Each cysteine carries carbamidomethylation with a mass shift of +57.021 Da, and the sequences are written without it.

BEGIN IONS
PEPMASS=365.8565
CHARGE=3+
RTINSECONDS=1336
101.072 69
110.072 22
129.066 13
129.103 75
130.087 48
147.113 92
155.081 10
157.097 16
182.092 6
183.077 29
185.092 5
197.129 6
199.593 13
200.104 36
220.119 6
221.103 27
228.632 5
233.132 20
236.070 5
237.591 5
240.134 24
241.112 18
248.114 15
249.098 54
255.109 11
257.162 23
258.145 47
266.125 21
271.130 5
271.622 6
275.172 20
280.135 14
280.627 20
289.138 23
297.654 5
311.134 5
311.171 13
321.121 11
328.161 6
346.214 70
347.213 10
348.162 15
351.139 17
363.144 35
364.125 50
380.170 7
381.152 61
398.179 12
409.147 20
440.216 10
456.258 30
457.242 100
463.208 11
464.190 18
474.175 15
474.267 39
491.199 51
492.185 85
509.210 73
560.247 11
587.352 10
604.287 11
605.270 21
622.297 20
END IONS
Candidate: QHDQLQAQK
Estimated confidence: 99%
Runners-up: nothing close
Modifications: none
Chemical formula: C45H74N16O16
Monoisotopic mass: 1094.5469 Da
Mass error: +0.7 ppm
Explained intensity: 68%
Source protein: Nucleobindin 2 (NUCB2, A0A8V0ZSE1)
Taxon: Gallus gallus
Stretches of unproven order: Q1-H2, Q6-A7
Interpreted peaks: a1+ = 101.072; H immonium = 110.072; y1-H2O+ = 129.103; y1-NH3+ = 130.087; y1+ = 147.113; internal-QA = 200.104; b2-H2O+ = 248.114; b2-NH3+ = 249.098; b4++ = 255.109; y2-H2O+ = 257.162; y2-NH3+ = 258.145; b2+ = 266.125; y2+ = 275.172; internal-QAQ = 328.161; b3-H2O+ = 363.144; b3-NH3+ = 364.125; b3+ = 381.152; y4-H2O+ = 456.258; y4-NH3+ = 457.242; y4+ = 474.267; b4-H2O+ = 491.199; b4-NH3+ = 492.185; b4+ = 509.210; y5+ = 587.352; b5-H2O+ = 604.287; b5-NH3+ = 605.270; b5+ = 622.297

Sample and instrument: Digestion protease: trypsin. Setup: Q Exactive, HCD.